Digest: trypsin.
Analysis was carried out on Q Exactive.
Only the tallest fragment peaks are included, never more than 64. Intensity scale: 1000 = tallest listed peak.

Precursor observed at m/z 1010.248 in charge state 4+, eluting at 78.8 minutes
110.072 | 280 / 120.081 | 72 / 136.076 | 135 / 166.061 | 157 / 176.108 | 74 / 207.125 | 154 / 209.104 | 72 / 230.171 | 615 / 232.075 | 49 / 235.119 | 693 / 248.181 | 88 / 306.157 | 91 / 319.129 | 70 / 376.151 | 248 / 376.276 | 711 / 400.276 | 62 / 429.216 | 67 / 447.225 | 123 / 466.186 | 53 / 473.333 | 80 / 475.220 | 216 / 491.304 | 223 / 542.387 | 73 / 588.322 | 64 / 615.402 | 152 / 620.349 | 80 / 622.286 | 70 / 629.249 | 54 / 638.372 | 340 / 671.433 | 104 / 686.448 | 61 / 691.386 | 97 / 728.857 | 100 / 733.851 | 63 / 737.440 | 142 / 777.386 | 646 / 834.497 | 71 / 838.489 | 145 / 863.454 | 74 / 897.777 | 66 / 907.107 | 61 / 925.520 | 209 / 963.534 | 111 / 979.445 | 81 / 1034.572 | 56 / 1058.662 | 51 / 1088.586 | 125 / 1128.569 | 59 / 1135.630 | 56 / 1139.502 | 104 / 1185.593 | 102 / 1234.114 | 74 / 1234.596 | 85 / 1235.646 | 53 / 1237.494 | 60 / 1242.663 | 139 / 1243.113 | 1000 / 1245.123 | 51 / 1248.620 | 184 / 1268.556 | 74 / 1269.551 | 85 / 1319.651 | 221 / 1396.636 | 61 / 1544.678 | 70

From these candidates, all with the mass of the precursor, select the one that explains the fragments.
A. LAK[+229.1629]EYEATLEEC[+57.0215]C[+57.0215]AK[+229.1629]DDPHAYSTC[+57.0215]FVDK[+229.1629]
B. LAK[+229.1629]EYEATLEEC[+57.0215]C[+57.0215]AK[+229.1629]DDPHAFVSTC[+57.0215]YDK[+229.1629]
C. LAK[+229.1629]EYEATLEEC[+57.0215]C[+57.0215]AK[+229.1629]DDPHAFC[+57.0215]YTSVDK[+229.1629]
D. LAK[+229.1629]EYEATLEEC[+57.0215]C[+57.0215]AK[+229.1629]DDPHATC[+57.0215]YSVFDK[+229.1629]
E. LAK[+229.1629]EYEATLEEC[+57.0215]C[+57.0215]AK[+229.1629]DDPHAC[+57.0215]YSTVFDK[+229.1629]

LAK[+229.1629]EYEATLEEC[+57.0215]C[+57.0215]AK[+229.1629]DDPHAC[+57.0215]YSTVFDK[+229.1629], listed as E.

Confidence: very strong
Fragment matches:
376.276 → y1
491.304 → y2
638.372 → y3
737.440 → y4
838.489 → y5
925.520 → y6
1088.586 → y7
1248.620 → y8
1319.651 → y9
728.857 → y10++
777.386 → y11++
542.387 → b3
671.433 → b4
834.497 → b5
963.534 → b6
1034.572 → b7
1135.630 → b8
1185.593 → b16++
1243.113 → b17++
907.107 → b19+++
1234.596 → b17-NH3++
207.125 → internal-PH-CO
209.104 → internal-HA
232.075 → internal-C[+57.0215]A
235.119 → internal-PH
306.157 → internal-PHA
466.186 → internal-PHAC[+57.0215]
588.322 → internal-K[+229.1629]DD
629.249 → internal-PHAC[+57.0215]Y
110.072 → Imm-H
120.081 → Imm-F
136.076 → Imm-Y
230.171 → cleaved tag